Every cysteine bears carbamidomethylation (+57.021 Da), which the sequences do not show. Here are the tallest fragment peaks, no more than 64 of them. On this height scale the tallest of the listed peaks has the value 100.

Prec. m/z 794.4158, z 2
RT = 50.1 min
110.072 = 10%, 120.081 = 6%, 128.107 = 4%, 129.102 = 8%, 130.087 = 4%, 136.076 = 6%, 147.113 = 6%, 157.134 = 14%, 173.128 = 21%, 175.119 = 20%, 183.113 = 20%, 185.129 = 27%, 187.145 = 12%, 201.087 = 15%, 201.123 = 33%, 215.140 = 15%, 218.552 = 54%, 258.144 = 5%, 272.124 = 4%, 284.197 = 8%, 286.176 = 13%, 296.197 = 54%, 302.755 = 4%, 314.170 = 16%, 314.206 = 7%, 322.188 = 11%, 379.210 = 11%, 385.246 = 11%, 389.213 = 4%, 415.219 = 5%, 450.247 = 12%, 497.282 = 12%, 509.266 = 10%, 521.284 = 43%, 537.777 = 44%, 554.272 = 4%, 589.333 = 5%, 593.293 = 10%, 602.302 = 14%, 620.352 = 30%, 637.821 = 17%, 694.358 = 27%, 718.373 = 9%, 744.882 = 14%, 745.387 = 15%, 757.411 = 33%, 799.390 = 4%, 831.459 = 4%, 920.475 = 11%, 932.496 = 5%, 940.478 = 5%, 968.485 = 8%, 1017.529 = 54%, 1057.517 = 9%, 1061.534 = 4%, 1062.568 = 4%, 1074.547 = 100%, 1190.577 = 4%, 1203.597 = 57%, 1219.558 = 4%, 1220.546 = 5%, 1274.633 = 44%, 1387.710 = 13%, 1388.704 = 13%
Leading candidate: VTLAEGPYHVAQFR
Match confidence: very strong
Formula: C73H110N20O20; Mass error: -2.2 ppm; Intensity explained: 83%; Order not shown by the fragments: none
Peak assignments: [(175.119, "y1"), (322.188, "y2"), (450.247, "y3"), (521.284, "y4"), (620.352, "y5"), (757.411, "y6"), (920.475, "y7"), (1017.529, "y8"), (509.266, "y8++"), (1074.547, "y9"), (537.777, "y9++"), (1203.597, "y10"), (602.302, "y10++"), (1274.633, "y11"), (637.821, "y11++"), (1387.710, "y12"), (694.358, "y12++"), (744.882, "y13++"), (201.123, "b2"), (314.206, "b3"), (385.246, "b4"), (968.485, "b9"), (1057.517, "y9-NH3"), (593.293, "y10-H2O++"), (183.113, "b2-H2O"), (296.197, "b3-H2O"), (173.128, "a2"), (157.134, "internal LA-CO"), (185.129, "internal LA"), (187.145, "internal TL-CO"), (201.087, "internal AE"), (215.140, "internal TL"), (286.176, "internal TLA"), (314.170, "internal LAE"), (415.219, "internal TLAE"), (110.072, "H immonium"), (120.081, "F immonium"), (136.076, "Y immonium"), (745.387, "y13++ M+1"), (1388.704, "y12 M+1")]

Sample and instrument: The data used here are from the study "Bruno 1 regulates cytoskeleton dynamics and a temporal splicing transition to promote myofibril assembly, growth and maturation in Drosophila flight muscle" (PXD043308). Sample source (organism): Drosophila melanogaster. Sample conditions: material: flight muscle. Digestion enzyme: trypsin. Note that the data were acquired on Q Exactive HF with HCD fragmentation.